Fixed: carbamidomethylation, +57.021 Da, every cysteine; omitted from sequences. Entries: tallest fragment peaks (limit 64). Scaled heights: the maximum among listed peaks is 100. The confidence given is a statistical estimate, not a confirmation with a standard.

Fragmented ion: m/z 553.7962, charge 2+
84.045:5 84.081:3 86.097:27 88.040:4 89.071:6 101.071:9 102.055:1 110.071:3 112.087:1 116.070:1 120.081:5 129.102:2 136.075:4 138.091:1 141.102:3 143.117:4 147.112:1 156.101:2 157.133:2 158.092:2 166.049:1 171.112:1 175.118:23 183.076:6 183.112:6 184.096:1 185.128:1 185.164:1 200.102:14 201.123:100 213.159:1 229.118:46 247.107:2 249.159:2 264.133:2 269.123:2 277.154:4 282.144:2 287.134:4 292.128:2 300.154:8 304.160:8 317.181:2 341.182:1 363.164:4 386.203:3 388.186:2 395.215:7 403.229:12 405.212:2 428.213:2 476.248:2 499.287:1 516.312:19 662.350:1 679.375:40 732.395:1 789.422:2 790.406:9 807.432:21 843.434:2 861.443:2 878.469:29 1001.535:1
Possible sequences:
1) DLAQYLVER [secure]
PTMs: none
Chemical formula: C49H79N13O16
Calculated mass: 1105.5768 Da
Precursor error: +1.0 ppm
Organism: Phaeodactylum tricornutum
Order not fixed by the main ion series: D1-L2
Peak annotations: 84.045 [Imm-E-H2O], 86.097 [Imm-L/I], 88.040 [a1], 101.071 [Imm-Q], 102.055 [Imm-E], 112.087 [Imm-R-NH3], 136.075 [Imm-Y], 157.133 [int(LA-CO)], 158.092 [y1-NH3], 175.118 [y1], 185.128 [int(LA)], 185.164 [int(LV-CO)], 200.102 [int(AQ)], 201.123 [a2], 213.159 [int(LV)], 229.118 [b2], 249.159 [int(YL-CO)], 264.133 [int(QY-CO)], 277.154 [int(YL)], 282.144 [b3-H2O], 287.134 [y2-NH3], 292.128 [int(QY)], 300.154 [b3], 304.160 [y2], 363.164 [int(AQY)], 386.203 [y3-NH3], 395.215 [y6-H2O 2+], 403.229 [y3], 405.212 [int(QYL)], 428.213 [b4], 476.248 [int(LAQY)], 499.287 [y4-NH3], 516.312 [y4], 662.350 [y5-NH3], 679.375 [y5], 789.422 [y6-H2O], 790.406 [y6-NH3], 807.432 [y6], 861.443 [y7-NH3], 878.469 [y7]

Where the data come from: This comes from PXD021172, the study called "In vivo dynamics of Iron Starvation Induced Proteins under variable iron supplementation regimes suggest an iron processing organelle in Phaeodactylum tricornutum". The sample analysed here came from Phaeodactylum tricornutum. Recorded for this sample: material: cells. The protease here was trypsin. What were the spectra measured on? Q Exactive Plus.